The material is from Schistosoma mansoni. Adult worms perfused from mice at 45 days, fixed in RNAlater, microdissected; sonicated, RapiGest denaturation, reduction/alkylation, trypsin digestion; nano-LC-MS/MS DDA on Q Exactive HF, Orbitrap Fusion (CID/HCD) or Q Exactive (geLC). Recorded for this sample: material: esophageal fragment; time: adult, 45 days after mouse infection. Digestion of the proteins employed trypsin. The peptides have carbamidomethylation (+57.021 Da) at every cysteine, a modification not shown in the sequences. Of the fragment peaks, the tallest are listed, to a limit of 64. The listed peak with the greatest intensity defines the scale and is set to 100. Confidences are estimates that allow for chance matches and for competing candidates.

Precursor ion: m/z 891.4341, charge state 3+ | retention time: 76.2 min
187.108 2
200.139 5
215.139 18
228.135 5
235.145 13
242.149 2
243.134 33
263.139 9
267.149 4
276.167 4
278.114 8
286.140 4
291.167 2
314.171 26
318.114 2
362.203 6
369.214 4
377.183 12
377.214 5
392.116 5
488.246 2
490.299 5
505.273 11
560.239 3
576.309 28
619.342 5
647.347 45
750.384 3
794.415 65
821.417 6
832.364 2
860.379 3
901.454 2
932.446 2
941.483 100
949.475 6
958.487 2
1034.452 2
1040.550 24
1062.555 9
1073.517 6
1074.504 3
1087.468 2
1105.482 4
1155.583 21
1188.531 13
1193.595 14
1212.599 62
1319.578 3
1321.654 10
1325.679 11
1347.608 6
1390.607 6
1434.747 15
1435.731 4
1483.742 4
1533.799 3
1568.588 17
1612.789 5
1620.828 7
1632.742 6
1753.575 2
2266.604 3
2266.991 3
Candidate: LEAMDN[Deamidated]GKTVESALGDVFFAAQTTR (50%)
Precursor neutral mass: 2671.280 Da
Fragment annotation:
mz,ion
941.483,y8
794.415,y7
1212.599,y11
647.347,y6
243.134,b2
576.309,y5
314.171,b3
1040.550,y9
1155.583,y10
215.139,a2
1325.679,y12
505.273,y4
1632.742,b16
1347.608,b13
1612.789,y15
377.214,y3
286.140,int(LGD)
276.167,y2
1483.742,y14
560.239,b5
860.379,b8
242.149,int(ALG)
318.114,int(AMD)
488.246,y4-NH3